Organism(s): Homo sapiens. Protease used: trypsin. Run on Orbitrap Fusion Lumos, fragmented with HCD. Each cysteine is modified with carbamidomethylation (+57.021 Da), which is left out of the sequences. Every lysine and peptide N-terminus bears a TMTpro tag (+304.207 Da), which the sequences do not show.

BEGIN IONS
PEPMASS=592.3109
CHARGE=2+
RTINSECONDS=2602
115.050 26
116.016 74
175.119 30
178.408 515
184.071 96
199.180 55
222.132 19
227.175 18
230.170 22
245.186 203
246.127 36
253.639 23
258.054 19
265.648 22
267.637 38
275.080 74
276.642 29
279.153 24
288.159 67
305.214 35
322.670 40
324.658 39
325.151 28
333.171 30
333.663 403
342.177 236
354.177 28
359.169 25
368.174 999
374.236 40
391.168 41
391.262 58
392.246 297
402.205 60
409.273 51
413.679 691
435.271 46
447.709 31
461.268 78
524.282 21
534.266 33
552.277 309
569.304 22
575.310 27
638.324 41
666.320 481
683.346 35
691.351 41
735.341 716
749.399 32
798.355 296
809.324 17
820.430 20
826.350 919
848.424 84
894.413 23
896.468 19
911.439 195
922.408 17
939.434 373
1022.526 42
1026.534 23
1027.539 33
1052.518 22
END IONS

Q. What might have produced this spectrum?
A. {"SCNCLLL": 0.99}

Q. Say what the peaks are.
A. 826.35: b4, 666.32: b3, 939.43: b5, 552.28: b2, 392.25: b1, 798.36: a4, 245.19: y2, 911.44: a5, 638.32: a3, 305.21: tag ion, 534.27: b2-18, 1052.52: b6, 524.28: a2, 227.18: y2-18, 922.41: b5-17, 809.32: b4-17

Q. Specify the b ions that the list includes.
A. b1, b2, b3, b4, b5 and b6.

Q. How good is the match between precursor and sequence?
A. The calculated value is m/z 592.3104, and the resulting error is +0.9 ppm.

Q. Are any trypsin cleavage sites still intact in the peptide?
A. No.